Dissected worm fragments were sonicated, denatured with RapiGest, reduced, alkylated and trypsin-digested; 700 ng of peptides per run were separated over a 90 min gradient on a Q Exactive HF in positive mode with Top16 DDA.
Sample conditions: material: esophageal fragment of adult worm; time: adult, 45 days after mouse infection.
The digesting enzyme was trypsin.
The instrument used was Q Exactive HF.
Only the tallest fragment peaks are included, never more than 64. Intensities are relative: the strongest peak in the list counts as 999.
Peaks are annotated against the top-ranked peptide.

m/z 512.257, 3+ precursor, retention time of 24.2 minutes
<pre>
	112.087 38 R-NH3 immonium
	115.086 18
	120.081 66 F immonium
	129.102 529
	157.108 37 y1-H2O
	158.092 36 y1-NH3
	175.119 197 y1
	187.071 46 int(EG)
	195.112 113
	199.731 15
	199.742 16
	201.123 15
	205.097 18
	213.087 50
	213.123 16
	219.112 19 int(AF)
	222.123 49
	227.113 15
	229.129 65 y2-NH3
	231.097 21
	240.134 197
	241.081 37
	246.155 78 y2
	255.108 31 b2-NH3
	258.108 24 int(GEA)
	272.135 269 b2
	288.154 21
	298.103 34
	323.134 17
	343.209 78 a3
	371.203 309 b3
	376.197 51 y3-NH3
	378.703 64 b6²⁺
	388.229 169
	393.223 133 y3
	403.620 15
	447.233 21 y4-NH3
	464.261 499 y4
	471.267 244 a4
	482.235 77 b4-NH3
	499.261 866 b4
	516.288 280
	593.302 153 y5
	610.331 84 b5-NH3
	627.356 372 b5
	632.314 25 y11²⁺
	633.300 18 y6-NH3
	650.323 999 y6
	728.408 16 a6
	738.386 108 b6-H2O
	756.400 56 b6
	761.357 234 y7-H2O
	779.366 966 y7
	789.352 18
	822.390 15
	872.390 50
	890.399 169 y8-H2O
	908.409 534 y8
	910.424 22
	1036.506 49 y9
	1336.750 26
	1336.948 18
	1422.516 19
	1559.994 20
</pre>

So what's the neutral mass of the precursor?
A neutral mass of 1533.749 Da follows from (m/z − 1.00728) × 3.

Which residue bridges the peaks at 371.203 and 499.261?
A residue mass of 128.059, that of glutamine (Q), matches the observed gap of 128.058.

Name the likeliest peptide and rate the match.
RDVQKEEGEAFAR
Certainty: near certain, 99%